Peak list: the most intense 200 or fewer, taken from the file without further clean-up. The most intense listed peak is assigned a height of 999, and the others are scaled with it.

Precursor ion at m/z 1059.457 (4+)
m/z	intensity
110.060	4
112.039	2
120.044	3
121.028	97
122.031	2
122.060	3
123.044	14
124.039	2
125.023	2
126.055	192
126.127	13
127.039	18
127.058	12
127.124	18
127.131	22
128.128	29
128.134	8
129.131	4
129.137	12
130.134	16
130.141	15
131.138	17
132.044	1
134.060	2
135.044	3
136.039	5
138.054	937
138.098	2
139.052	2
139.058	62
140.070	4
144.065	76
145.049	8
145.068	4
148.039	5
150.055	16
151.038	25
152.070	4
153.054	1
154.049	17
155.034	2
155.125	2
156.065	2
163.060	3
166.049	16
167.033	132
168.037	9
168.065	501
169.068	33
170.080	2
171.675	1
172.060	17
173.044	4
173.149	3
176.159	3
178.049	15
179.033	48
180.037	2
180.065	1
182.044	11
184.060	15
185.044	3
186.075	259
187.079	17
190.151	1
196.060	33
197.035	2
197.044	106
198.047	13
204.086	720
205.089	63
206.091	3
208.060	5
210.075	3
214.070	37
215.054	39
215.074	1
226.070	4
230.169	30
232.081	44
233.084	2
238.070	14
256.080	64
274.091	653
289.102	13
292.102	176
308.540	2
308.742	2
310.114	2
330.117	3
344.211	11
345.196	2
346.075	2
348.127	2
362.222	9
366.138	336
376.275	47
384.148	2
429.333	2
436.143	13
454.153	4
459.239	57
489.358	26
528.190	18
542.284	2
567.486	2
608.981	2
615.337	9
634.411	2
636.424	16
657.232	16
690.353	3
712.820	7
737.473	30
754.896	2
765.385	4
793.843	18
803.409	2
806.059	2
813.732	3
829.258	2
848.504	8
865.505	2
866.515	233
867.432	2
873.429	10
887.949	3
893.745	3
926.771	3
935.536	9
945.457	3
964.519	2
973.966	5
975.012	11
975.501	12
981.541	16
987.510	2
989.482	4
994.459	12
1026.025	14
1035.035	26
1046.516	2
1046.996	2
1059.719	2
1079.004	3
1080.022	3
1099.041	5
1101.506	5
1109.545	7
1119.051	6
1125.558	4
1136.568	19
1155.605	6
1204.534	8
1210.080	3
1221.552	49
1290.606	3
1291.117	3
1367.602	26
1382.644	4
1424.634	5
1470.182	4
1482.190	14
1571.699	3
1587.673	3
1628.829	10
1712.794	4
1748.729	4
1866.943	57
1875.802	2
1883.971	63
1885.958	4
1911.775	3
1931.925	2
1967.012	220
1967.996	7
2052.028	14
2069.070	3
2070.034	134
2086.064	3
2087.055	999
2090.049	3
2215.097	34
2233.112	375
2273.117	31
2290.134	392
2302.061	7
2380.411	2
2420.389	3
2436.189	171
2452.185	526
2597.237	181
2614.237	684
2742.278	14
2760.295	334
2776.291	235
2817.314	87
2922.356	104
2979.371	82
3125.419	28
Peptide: (tmt)-NDRN(HexNAc4Hex5Fuc1NeuAc2)SSDETFLK(tmt) (0.90)
PTMs: a TMT 6/10/11-plex tag on the N-terminus, an N-glycan of composition HexNAc4Hex5Fuc1NeuAc2 on N4 and a TMT 6/10/11-plex tag on K12 | Monoisotopic mass: 4233.8094 Da | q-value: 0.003 | Protein's organism: Homo sapiens
Explained peaks: y1 at 376.275 | y2 at 489.358 | y3 at 636.424 | y4 at 737.473 | y5 at 866.515 | y6 at 981.541 | b1 at 344.211 | b2 at 459.239 | oxonium HexNAc fragment at 138.054 | oxonium HexNAc fragment at 144.065 | oxonium HexNAc-2H2O at 168.065 | oxonium HexNAc-H2O at 186.075 | oxonium HexNAc at 204.086 | oxonium NeuAc-H2O at 274.091 | oxonium NeuAc at 292.102 | oxonium HexHexNAc at 366.138 | oxonium Hex2HexNAc at 528.190 | oxonium HexHexNAcNeuAc at 657.232 | Y0 at 1883.971 | Y1 at 2087.055 | Y1+Fuc at 2233.112 | Y2 at 2290.134 | Y2+Fuc at 2436.189 | Y3 at 2452.185 | Y4 at 2614.237 | Y5 at 2776.291 | cleaved tag at 230.169 | reporter at 126.127 | reporter at 127.124 | reporter at 127.131 | reporter at 128.128 | reporter at 128.134 | reporter at 129.131 | reporter at 129.137 | reporter at 130.134 | reporter at 130.141 | reporter at 131.138 | oxonium HexNAc fragment iso1 at 139.058 | oxonium HexNAc fragment iso1 at 145.068 | oxonium HexNAc-2H2O iso1 at 169.068 | oxonium HexNAc-H2O iso1 at 187.079 | oxonium HexNAc iso1 at 205.089 | oxonium HexNAc iso2 at 206.091

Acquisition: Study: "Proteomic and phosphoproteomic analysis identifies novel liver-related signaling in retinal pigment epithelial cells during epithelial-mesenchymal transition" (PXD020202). The sample is from Homo sapiens. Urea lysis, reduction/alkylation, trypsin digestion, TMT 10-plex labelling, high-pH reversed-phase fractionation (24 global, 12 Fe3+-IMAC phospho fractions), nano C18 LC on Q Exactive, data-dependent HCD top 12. Experimental condition: strain: hiPSC-derived retinal pigment epithelium (from IMR-90 fibroblast iPSCs); material: cells. Proteins were cut into peptides with trypsin. Acquired on Q Exactive. Fragment m/z values are singly charged equivalents where a charge could be assigned, and as recorded otherwise.